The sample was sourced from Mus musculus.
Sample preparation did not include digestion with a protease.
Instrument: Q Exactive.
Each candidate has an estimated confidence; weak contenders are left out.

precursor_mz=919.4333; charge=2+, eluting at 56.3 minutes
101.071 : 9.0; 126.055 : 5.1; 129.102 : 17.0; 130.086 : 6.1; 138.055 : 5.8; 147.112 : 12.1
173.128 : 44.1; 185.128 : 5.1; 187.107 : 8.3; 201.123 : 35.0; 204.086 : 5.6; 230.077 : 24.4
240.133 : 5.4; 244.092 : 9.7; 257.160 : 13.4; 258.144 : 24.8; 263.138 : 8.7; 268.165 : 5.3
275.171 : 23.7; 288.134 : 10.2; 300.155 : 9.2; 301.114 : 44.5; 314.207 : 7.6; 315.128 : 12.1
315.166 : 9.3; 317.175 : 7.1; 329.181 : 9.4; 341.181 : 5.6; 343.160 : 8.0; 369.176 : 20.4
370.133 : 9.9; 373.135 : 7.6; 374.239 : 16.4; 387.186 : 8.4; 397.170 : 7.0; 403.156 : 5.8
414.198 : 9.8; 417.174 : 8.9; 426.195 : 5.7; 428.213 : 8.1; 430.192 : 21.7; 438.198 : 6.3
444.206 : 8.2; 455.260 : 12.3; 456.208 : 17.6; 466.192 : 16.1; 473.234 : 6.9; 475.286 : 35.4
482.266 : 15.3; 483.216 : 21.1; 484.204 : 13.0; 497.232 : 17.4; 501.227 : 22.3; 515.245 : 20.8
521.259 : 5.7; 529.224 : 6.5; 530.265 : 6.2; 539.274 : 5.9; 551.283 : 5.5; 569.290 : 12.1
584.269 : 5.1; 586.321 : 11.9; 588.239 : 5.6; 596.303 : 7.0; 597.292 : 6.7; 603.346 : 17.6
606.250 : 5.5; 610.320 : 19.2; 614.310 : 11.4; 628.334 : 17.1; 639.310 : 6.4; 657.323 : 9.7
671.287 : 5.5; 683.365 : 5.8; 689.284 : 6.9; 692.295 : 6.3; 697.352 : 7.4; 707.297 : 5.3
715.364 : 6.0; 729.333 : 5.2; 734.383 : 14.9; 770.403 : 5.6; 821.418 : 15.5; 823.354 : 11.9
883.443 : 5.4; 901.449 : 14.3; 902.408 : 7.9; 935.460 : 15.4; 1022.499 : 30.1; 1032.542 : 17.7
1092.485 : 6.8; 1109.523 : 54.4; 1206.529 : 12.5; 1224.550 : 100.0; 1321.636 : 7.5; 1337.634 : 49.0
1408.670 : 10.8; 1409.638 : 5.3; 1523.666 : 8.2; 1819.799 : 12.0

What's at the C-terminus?
K = lysine.

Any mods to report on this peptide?
No.

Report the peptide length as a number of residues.
Number of residues: 17.

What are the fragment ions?
immonium Q (101.071), y1-H2O (129.102), y1-NH3 (130.086), y1 (147.112), a2 (173.128), internal AL (185.128), b2 (201.123), internal ND (230.077), y2-H2O (257.160), y2-NH3 (258.144), y2 (275.171), internal DAL (300.155), internal NDA (301.114), b3 (315.166), internal QTV (329.181), internal LND (343.160), y3 (374.239), internal ALDS (387.186), internal LNDA (414.198), b4 (430.192), a5 (473.234), y4 (475.286), b5-H2O (483.216), b5-NH3 (484.204), b5 (501.227), y5-NH3 (586.321), b6-H2O (596.303), b6-NH3 (597.292), y5 (603.346), b6 (614.310), b7 (729.333), y6 (734.383), y7 (821.418), y8 (935.460), y9 (1022.499), y10 (1109.523), y11-H2O (1206.529), y11 (1224.550), y12 (1337.634), y13 (1408.670)

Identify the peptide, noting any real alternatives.
SLNDALDSSNSMQTVQK
How sure: 99%
Other contenders: none in contention